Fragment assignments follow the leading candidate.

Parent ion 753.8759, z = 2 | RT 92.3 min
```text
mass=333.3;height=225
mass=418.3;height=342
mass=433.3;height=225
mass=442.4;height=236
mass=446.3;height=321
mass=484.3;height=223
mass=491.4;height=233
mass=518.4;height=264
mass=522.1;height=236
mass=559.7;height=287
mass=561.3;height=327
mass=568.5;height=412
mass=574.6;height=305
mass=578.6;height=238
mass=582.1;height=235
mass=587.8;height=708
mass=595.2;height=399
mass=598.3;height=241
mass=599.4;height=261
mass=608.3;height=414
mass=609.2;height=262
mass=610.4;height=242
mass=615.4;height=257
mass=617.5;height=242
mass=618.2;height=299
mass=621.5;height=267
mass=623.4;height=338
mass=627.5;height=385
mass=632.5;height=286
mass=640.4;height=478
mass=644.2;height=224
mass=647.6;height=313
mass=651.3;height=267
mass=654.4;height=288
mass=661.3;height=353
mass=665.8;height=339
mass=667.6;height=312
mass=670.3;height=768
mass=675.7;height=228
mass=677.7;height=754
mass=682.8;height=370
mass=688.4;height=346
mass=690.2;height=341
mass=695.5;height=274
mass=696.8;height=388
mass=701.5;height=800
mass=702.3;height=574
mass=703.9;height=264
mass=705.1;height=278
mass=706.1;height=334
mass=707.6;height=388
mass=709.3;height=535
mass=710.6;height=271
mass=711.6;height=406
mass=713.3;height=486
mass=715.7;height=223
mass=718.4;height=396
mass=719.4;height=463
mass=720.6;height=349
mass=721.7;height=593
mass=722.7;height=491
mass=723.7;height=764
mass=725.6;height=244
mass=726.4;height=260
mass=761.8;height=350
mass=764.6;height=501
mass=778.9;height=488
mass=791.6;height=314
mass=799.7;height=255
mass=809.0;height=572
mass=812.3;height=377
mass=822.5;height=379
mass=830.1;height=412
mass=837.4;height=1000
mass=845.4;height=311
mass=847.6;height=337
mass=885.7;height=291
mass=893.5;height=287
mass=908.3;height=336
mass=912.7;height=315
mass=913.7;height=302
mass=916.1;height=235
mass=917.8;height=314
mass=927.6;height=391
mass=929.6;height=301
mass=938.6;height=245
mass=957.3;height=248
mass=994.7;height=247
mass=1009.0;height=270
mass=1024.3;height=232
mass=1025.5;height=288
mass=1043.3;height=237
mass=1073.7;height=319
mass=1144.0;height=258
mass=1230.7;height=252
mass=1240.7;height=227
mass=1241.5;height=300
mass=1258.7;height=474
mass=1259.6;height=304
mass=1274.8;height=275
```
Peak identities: 333.3 = y3 +VSK, 446.3 = y4 +L, 617.5 = y5 +K[+43.0058], 764.6 = y6 +F, 927.6 = y7 +Y, 522.1 = y8^2 +D, 1258.7 = y10 +DT, 599.4 = y5-H2O, 1025.5 = y8-NH3, 1240.7 = y10-H2O, 1043.3 = b8-H2O, 1259.6 = y10 isotope
Sequence: TFDTDYFK[+43.0058]LVSK (long shot); TFDTDYFKLVSK[+43.0058] (long shot)
Observed mass: 1505.737 Da

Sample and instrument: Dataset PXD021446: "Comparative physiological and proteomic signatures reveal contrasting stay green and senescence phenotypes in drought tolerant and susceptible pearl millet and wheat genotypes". Organisms in this study: Triticum aestivum and [Pennisetum] glaucum subsp. monodii. Sample details: extract: total protein, SDS-PAGE pre-fractionated, in-gel tryptic digest. enzyme=trypsin. Which instrument and fragmentation? LTQ Orbitrap Elite and CID. Low-resolution MS/MS; allow 0.5 m/z on fragment masses.